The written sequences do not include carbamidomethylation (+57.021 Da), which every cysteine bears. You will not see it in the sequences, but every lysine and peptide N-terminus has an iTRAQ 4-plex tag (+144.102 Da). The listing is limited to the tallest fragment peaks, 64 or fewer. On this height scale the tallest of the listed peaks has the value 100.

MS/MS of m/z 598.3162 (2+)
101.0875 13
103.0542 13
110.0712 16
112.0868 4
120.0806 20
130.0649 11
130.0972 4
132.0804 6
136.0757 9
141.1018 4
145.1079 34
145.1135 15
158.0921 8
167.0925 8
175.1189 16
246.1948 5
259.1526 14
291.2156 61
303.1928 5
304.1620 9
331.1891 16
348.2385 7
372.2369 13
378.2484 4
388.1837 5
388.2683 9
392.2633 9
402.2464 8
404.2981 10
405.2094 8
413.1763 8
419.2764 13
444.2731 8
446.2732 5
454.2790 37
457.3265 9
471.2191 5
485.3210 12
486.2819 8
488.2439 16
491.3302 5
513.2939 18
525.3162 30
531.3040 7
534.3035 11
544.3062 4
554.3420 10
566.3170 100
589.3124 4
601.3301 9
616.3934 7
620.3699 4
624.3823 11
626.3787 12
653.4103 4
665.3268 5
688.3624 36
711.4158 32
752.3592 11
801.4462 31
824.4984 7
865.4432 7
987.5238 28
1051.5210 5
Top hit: WISIM[Oxidation]TER [almost certain, 99%]
Modifications: oxidation on M5 | Precursor mass error: -0.9 ppm | Cleavages seen: 6 of 7 | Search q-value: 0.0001 | Measured neutral mass: 1194.618 Da
Peaks accounted for: {"175.1189": "y1 +R", "304.1620": "y2 +E", "405.2094": "y3 +T", "665.3268": "y5 +IM[Oxidation]", "752.3592": "y6 +S", "865.4432": "y7 +I", "331.1891": "b1 +W", "444.2731": "b2 +I", "531.3040": "b3 +S", "158.0921": "y1-NH3", "388.1837": "y3-NH3", "488.2439": "y4-CH4SO", "601.3301": "y5-CH4SO", "688.3624": "y6-CH4SO", "801.4462": "y7-CH4SO", "513.2939": "b3-H2O", "626.3787": "b4-H2O", "303.1928": "a1", "566.3170": "p-CH4SO++", "589.3124": "p-H2O++", "112.0868": "R-NH3 immonium", "145.1079": "cleaved tag"}

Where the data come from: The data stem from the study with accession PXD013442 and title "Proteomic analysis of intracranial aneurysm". Sampled organism(s): Homo sapiens. The sample: material: brain vessel tissue; groups in itraq mix: control and three intracranial aneurysm subgroups (pooled). Digestion enzyme: trypsin. Instrument: LTQ Orbitrap, HCD.